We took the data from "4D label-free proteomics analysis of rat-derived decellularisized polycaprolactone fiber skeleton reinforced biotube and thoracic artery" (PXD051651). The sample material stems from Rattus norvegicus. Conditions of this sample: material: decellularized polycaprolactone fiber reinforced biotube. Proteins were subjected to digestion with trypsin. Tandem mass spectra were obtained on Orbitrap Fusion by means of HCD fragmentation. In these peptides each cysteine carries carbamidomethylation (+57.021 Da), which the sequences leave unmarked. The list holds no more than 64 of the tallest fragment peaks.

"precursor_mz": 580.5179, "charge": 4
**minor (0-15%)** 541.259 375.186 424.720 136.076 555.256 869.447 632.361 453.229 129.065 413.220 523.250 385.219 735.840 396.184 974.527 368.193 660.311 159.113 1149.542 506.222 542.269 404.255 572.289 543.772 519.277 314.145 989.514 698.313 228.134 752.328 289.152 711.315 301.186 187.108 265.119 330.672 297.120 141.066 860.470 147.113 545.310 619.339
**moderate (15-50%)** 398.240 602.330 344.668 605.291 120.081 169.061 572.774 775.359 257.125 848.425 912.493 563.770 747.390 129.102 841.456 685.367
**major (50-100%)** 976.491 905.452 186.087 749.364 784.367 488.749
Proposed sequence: FKDDVM[Oxidation]PGTYCEIDLDKEK [high]
Modified residues: oxidation on M6 | Chemical formula: C100H155N23O36S2 | Explained intensity: 24% | Backbone bonds with an ion: 12 of 18 | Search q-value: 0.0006 | Precursor neutral mass: 2318.042 Da
Assigned peaks: {"imm. F": 120.081, "y1-H2O": 129.102, "imm. Y": 136.076, "y1": 147.113, "y3": 404.255, "b4": 506.222, "y4": 519.277, "y13³⁺": 523.250, "b5": 605.291, "y5": 632.361, "y12²⁺": 735.840, "y6": 747.390, "b6": 752.328, "y13-H2O²⁺": 775.359, "y13²⁺": 784.367, "y7": 860.470, "y8": 989.514, "y9": 1149.542}
Probably mixed in: GQAGVM[Oxidation]GFPGPK (2+), giving b2 186.087, b3 257.125, y3 301.186, b4 314.145, y4 398.240, y5 545.310, y6 602.330, y7 749.364, y9 905.452, y10 976.491